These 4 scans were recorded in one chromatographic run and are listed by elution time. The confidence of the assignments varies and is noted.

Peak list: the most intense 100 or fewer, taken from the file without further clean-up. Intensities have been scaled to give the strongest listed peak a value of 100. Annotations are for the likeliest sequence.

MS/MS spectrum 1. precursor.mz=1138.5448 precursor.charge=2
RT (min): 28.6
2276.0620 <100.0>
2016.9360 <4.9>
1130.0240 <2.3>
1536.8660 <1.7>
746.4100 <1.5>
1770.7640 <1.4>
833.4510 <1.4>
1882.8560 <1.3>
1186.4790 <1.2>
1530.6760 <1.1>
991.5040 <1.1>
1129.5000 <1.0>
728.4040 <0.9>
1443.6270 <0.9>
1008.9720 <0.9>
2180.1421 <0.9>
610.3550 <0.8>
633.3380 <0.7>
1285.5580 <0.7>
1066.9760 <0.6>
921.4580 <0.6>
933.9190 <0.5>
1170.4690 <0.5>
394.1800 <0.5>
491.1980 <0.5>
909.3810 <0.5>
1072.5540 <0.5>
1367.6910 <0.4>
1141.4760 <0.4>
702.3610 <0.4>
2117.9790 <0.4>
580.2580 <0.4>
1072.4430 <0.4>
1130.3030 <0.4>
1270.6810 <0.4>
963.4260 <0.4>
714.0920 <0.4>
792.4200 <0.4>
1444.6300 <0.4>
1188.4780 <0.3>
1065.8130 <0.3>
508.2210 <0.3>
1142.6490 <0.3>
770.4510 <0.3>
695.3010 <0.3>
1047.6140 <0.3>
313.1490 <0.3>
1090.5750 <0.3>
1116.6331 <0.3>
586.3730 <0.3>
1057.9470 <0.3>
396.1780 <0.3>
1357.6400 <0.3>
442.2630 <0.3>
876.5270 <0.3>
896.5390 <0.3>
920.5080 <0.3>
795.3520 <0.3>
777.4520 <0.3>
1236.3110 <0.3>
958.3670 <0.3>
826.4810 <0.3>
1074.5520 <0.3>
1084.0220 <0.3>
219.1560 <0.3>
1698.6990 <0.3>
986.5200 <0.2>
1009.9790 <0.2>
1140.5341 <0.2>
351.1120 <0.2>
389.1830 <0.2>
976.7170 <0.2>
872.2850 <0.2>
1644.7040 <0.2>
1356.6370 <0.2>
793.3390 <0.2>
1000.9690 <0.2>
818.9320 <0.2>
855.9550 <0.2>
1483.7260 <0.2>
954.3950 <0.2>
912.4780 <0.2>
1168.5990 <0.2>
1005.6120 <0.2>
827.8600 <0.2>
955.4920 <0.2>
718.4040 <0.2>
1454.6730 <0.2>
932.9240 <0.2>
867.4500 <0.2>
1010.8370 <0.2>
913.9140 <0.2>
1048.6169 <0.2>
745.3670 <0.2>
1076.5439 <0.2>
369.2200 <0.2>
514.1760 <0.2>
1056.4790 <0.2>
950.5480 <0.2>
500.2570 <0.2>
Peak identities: 394.18 y3, 491.20 y4-NH3, 508.22 y4, 728.40 b7-H2O, 746.41 b7, 833.45 b8, 909.38 y8, 991.50 b10, 1008.97 y18++, 1072.44 y9, 1072.55 b11-H2O, 1090.58 b11, 1130.02 precursor-NH3++, 1186.48 y10, 1285.56 y11, 1367.69 b13, 1443.63 y13, 1444.63 y13 isotope, 1530.68 y14, 1882.86 b18, 2016.94 y18, 2117.98 y19, 2276.06 precursor
Proposed sequence: GTTPLYLSSAVNYDTNANSC(+57.02)K 0.90
Bonds covered: 10 of 20; From protein: Uncharacterized protein (AM587_10004340, A0A0W8CW84); Observed mass: 2275.075 Da; Order not fixed by the main ion series: G1-T2, P4-L7, S9-A10, D14-A17, S19-K21

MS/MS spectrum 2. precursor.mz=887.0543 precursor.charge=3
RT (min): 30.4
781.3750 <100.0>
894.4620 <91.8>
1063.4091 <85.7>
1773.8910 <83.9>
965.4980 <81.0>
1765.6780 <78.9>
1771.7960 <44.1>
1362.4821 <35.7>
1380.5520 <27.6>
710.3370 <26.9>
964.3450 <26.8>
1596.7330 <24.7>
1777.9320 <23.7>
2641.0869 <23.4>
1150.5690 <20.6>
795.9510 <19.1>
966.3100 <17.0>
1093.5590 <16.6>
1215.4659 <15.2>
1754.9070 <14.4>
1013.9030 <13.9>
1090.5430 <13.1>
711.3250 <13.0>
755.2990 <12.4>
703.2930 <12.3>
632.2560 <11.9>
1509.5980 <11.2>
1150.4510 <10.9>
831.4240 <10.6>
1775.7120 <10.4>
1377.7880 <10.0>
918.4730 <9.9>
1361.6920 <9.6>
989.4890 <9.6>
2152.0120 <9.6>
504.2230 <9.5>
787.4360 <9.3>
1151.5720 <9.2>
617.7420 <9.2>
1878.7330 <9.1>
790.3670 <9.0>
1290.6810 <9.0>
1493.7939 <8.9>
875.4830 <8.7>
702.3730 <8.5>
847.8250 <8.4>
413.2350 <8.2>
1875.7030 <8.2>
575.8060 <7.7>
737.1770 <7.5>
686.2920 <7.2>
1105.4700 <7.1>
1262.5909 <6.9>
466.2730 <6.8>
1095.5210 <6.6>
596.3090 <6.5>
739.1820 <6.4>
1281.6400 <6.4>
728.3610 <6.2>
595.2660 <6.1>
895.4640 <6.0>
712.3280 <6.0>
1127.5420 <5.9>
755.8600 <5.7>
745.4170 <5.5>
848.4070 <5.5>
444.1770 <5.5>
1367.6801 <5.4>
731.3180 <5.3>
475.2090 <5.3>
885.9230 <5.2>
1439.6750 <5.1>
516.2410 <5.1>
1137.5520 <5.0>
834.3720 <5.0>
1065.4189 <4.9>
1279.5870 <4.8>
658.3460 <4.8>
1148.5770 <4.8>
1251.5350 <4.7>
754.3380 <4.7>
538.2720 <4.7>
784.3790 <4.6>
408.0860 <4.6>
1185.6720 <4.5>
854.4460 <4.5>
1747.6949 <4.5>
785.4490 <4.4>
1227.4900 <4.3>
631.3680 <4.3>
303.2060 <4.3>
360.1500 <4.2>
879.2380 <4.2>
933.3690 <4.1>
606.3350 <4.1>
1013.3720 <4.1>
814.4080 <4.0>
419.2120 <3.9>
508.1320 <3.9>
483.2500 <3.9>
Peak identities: 303.21 y3, 444.18 int(EEGQ), 466.27 y4, 483.25 y9++, 538.27 y10-H2O++, 617.74 b11-NH3++, 710.34 y6, 737.18 b6, 755.30 b13++, 781.38 y7, 790.37 y15-NH3++, 847.83 b15++, 848.41 y16++, 894.46 y8, 895.46 y8 isotope, 964.35 b8, 965.50 y9, 1063.41 b9, 1093.56 y10, 1127.54 y21++, 1150.45 b10, 1150.57 y11, 1151.57 y11 isotope, 1262.59 y12-NH3, 1380.55 b12, 1509.60 b13, 1596.73 y15, 1747.69 b16-H2O, 1765.68 b16
Proposed sequence: C(+39.99)DM(+15.99)TDDKVVSTEEGQALADEYGVK 0.75
Observed mass: 2658.141 Da

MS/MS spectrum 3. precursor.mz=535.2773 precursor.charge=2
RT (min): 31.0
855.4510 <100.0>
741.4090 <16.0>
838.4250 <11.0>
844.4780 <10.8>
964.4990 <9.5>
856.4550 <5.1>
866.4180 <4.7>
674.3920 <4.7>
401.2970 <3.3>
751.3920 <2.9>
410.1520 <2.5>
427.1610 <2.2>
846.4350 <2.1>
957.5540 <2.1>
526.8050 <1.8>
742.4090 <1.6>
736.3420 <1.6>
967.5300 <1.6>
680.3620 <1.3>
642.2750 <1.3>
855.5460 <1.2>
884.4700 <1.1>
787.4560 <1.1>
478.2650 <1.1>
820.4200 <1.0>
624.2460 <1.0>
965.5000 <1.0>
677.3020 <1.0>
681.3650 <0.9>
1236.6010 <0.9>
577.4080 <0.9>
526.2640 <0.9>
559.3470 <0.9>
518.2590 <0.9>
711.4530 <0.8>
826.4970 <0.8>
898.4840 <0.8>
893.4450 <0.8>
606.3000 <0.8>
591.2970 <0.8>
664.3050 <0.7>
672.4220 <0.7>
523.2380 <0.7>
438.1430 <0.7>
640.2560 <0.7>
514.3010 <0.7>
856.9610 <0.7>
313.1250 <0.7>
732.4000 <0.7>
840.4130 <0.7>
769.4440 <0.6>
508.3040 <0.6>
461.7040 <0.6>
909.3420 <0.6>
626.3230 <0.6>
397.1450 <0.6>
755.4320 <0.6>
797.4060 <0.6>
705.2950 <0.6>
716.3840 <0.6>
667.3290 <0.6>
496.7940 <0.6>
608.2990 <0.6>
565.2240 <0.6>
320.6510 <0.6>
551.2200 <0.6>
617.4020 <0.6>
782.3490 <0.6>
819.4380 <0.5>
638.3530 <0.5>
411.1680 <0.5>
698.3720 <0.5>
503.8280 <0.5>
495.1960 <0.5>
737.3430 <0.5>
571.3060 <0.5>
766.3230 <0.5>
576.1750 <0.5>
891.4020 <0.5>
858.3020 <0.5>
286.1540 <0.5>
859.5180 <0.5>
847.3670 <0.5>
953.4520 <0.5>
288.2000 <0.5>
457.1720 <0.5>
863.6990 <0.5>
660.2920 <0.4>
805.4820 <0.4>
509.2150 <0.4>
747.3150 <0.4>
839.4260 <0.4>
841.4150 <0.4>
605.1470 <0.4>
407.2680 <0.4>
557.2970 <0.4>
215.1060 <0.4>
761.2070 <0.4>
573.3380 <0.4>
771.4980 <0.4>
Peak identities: none
Proposed sequence: not identified
Observed mass: 1068.540 Da

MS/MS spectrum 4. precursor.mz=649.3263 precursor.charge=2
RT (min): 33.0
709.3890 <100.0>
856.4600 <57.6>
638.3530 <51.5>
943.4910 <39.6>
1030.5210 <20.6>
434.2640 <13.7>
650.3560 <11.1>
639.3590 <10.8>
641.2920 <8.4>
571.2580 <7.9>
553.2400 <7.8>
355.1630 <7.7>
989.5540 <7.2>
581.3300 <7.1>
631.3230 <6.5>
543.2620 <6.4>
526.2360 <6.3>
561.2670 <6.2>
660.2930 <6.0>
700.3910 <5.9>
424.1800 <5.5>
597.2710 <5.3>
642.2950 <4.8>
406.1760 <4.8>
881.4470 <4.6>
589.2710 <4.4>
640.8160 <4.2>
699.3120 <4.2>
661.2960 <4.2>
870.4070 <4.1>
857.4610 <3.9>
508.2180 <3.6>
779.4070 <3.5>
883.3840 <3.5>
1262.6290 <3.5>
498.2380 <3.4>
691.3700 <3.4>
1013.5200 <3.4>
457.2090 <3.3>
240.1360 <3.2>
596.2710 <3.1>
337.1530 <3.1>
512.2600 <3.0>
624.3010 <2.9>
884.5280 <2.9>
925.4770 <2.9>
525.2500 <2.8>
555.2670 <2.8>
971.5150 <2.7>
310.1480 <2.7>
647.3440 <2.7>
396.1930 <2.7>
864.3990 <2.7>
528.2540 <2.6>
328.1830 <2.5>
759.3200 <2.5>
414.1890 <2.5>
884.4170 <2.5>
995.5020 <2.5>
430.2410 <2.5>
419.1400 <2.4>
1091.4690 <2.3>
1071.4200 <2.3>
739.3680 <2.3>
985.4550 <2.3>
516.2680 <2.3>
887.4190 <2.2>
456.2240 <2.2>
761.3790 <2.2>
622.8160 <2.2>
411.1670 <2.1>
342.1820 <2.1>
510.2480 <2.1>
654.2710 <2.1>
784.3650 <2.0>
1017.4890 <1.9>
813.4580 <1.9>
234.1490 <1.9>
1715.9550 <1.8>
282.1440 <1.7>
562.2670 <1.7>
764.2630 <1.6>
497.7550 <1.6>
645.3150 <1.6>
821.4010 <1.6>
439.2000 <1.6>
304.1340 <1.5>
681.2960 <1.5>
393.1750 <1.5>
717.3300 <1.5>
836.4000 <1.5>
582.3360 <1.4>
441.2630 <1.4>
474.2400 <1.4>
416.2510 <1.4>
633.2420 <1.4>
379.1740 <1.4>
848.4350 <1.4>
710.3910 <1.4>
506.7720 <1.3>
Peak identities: 234.15 y2, 240.14 a3, 337.15 b4-H2O, 355.16 b4, 416.25 y4-H2O, 424.18 b5-H2O, 434.26 y4, 561.27 a6, 562.27 a6 isotope, 571.26 b6-H2O, 581.33 y5, 582.34 y5 isotope, 589.27 b6, 638.35 y6, 639.36 y6 isotope, 640.82 precursor-NH3++, 660.29 b7, 661.30 b7 isotope, 691.37 y7-H2O, 699.31 b8-H2O, 709.39 y7, 710.39 y7 isotope, 717.33 b8, 836.40 a9, 856.46 y8, 857.46 y8 isotope, 864.40 b9, 925.48 y9-H2O, 943.49 y9, 1030.52 y10
Proposed sequence: N(-17.03)GLSSFAGFSLSK 0.70
Observed mass: 1296.638 Da

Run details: The sample was taken from Phytophthora nicotianae. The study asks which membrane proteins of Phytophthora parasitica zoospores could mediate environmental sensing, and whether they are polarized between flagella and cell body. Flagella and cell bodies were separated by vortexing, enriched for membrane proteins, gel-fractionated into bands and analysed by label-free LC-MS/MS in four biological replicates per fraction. Conditions of this sample: material: zoospore flagella membrane fraction; time: zoospore stage; medium: V8 liquid medium, then 2% water agar for 7 days, zoospores released in water; extract: membrane-enriched (Mem-PER), SDS-PAGE gel band in-gel tryptic digest. The enzyme used for digestion was trypsin. Instrument: timsTOF Pro.